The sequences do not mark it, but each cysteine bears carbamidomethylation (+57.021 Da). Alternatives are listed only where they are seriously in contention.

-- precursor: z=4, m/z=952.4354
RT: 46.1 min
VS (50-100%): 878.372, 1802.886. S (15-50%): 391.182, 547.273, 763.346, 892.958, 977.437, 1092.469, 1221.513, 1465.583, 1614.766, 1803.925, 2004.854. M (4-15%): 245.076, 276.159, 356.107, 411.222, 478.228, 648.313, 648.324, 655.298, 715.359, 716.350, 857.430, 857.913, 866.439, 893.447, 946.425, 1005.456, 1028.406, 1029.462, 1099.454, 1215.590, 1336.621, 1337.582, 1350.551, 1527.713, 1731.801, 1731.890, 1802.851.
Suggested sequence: FKAPEAAGAADSVGATTSVAPIAEEDEEDVDDTGVDEK (90%)
Molecular formula: C159H248N40O68 | Theoretical neutral mass: 3805.7178 Da | Backbone bonds with an ion: 14 of 37 | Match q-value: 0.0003 | Protein match: Nascent polypeptide-associated complex subunit alpha (Nacalpha, Q94518) | Order not fixed by the main ion series: F1-V13, G14-V19, P21-E25, G34-V35, E37-K38
Annotation:
  276.159 y2
  391.182 y3
  547.273 y5
  648.324 y6
  763.346 y7
  878.372 y8
  977.437 y9
  1092.469 y10
  1221.513 y11
  1350.551 y12
  1465.583 y13
  2004.854 y18
  1215.590 b13
  866.439 b19++
  1802.886 b20
  1337.582 y26-NH3++
  1614.766 b18-H2O
  857.430 b19-H2O++
  857.913 b19-NH3++
  892.958 b20-H2O++
  893.447 b20-NH3++
  245.076 int(ED)
  411.222 int(PIAE)
  655.298 int(PIAEED)

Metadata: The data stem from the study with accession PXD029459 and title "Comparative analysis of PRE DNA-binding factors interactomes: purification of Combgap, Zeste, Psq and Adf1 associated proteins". The sample originates from Drosophila melanogaster. Affinity purification coupled to mass spectrometry was used to identify proteins associated with four Polycomb Response Element DNA-binding factors (Combgap, Psq, Zeste and Adf1) in Drosophila. Nuclear extracts from S2 cells were immunoprecipitated with polyclonal antibodies against each factor or with non-immune rabbit IgG as a control, each in triplicate. The sample: strain: S2 cells; material: nuclear extract; extract: immunoprecipitation eluate. The sample was digested using trypsin. Run on Orbitrap Fusion Lumos.